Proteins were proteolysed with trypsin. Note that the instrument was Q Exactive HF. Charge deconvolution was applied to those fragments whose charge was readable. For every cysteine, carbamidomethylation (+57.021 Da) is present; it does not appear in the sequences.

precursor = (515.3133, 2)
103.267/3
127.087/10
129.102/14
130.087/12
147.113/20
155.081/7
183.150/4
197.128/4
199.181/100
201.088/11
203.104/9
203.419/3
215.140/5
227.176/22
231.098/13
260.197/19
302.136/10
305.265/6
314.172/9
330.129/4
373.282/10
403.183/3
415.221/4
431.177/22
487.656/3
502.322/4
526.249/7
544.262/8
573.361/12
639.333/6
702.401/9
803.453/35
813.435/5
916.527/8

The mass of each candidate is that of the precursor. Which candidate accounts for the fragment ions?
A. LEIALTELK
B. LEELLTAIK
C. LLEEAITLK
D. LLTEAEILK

D, peptide LLTEAEILK. b and y ions matched in the spectrum: 3 for A, 3 for B, 5 for C and 9 for D.

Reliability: very strong
Interpreted peaks:
ion	m/z
a2	199.18
y7	803.45
internal-TEAE	431.18
b2	227.18
y1	147.11
y2	260.20
y1-18	129.10
internal-TE	231.10
y5	573.36
y1-17	130.09
internal-EA	201.09
y3	373.28
internal-TEA	302.14
internal-TE-28	203.10
y6	702.40
internal-AEI	314.17
y8	916.53
b6-18	639.33
internal-LT	215.14
internal-LT-18	197.13
internal-EAE	330.13
y4	502.32
internal-LTEA	415.22